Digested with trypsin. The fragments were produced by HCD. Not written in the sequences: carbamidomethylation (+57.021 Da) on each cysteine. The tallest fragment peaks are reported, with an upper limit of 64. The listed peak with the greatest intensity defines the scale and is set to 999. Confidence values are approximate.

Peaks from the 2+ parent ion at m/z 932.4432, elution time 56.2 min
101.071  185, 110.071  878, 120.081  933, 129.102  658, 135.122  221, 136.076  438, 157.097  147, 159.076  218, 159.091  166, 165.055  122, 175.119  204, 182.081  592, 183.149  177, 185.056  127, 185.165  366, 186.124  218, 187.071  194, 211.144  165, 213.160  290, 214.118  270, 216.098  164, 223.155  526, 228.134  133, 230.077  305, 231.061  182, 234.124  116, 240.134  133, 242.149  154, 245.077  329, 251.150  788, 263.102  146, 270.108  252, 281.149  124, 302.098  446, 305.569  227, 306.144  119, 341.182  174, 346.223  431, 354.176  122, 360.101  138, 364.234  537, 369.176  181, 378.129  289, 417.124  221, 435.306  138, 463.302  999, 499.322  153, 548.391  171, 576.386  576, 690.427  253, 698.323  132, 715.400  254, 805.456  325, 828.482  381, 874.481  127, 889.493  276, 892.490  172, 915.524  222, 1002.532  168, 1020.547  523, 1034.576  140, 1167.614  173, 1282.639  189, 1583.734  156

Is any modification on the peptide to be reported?
No.

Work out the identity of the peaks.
[(182.081, "y1+ +Y"), (281.149, "y2+ +V"), (251.150, "b2+ +HI"), (364.234, "b3+ +L"), (463.302, "b4+ +V"), (576.386, "b5+ +I"), (690.427, "b6+ +N"), (805.456, "b7+ +D"), (892.490, "b8+ +S"), (1020.547, "b9+ +Q"), (1167.614, "b10+ +F"), (1282.639, "b11+ +D"), (1583.734, "b14+ +DEG"), (346.223, "b3-H2O+"), (874.481, "b8-H2O+"), (1002.532, "b9-H2O+"), (223.155, "a2+"), (435.306, "a4+"), (548.391, "a5+"), (129.102, "int GV-CO"), (157.097, "int GV"), (159.076, "int EG-CO"), (185.165, "int LV-CO"), (187.071, "int EG"), (213.160, "int LV"), (216.098, "int SQ"), (228.134, "int IN"), (230.077, "int ND"), (231.061, "int DD"), (245.077, "int DE"), (263.102, "int FD"), (302.098, "int DEG"), (360.101, "int DDE"), (378.129, "int FDD"), (417.124, "int DDEG"), (101.071, "Q immonium"), (110.071, "H immonium"), (120.081, "F immonium"), (136.076, "Y immonium")]

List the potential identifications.
- HILVINDSQFDDEGVY - near certain, 99%

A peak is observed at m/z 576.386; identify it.
Assignment for m/z 576.386: b5+, i.e. the first 5 residues (HILVI), charge 1+.